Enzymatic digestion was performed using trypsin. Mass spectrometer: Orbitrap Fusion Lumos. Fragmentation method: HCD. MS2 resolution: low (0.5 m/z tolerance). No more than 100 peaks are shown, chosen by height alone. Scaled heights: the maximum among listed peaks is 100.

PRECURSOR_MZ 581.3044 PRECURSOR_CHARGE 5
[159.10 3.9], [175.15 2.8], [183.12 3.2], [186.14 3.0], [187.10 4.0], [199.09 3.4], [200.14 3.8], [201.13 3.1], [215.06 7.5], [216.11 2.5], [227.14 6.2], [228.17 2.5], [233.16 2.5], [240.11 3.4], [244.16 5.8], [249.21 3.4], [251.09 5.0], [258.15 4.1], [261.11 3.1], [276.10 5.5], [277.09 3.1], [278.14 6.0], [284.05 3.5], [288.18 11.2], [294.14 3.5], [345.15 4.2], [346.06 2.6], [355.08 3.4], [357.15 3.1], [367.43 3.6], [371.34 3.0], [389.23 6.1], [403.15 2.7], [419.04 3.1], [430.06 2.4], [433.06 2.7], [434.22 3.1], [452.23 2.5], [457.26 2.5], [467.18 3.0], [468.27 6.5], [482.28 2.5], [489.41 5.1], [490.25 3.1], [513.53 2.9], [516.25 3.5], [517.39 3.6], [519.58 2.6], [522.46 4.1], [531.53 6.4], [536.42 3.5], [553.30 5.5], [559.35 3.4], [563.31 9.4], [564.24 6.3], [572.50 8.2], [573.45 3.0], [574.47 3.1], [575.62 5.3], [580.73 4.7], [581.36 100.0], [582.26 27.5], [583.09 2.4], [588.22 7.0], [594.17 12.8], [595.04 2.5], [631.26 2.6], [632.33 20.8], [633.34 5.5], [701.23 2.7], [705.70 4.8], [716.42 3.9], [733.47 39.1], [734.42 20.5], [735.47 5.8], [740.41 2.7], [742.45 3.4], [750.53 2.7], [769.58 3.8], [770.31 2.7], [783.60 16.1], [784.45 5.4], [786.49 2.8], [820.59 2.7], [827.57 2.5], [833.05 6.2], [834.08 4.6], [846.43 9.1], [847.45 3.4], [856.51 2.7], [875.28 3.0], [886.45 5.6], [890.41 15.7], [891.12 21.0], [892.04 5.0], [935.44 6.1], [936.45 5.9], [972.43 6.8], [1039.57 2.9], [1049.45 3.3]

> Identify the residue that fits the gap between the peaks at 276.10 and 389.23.
Here the gap is 113.13, a match for leucine or isoleucine (L/I) with its residue mass of 113.08.

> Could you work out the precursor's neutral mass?
M = (m/z − 1.00728) × 5 = 2901.486 Da.

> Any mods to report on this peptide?
Nope.

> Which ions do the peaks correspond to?
y6 733.47 | y5 632.33 | y6 M+1 734.42 | b15++ 783.60 | b17++ 890.41 | b6 or b17+++ 594.17 | y4++ 288.18 | y7 846.43 | b18++ 972.43 | b16++ 833.05 | y3 389.23 | y5 M+1 633.34 | y2 276.10 | b13++ 705.70 | y2-H2O 258.15 | Imm-W 159.10 | y6++ 367.43 | b3-NH3 240.11 | y7 M+1 847.45 | b2 186.14 | b5 457.26

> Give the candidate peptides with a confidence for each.
GKAEAHFALIHYAGVVDYNITGWLEK [0.99]

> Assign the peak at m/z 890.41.
m/z 890.41: b17++, the first 17 residues (GKAEAHFALIHYAGVVD), charge 2+.